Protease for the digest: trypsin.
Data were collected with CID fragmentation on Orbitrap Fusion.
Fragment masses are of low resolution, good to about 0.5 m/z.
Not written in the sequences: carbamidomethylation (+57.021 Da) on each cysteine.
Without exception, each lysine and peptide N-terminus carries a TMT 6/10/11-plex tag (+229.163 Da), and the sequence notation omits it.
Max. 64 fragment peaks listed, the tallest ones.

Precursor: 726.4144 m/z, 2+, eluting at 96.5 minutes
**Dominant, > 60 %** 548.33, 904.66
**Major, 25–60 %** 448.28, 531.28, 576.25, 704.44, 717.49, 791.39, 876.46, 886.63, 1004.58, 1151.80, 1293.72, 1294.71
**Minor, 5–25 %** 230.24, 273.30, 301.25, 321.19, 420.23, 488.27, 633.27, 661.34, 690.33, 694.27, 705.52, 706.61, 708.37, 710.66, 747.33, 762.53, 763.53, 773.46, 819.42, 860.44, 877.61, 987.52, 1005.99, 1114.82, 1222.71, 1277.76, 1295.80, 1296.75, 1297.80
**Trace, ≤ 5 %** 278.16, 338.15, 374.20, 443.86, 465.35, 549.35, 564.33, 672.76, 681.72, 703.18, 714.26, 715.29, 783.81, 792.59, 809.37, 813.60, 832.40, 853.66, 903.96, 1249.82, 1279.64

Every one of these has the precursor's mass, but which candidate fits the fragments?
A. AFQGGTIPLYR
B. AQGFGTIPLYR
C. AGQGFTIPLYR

Candidate A, AFQGGTIPLYR. Matched b and y ions stand at 17 for A, 14 for B and 12 for C.

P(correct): 0.99
Assigned peaks:
- 338.15: y2
- 661.34: y5
- 762.53: y6
- 819.42: y7
- 876.46: y8
- 1004.58: y9
- 1151.80: y10
- 301.25: b1
- 448.28: b2
- 576.25: b3
- 633.27: b4
- 690.33: b5
- 791.39: b6
- 904.66: b7
- 1114.82: b9
- 1277.76: b10
- 321.19: y2-NH3
- 531.28: y4-NH3
- 987.52: y9-NH3
- 773.46: b6-H2O
- 886.63: b7-H2O
- 273.30: a1
- 420.23: a2
- 1249.82: a10
- 548.33: y4 or a3
- 717.49: precursor-H2O 2+
- 792.59: b6 M+1
- 877.61: y8 M+1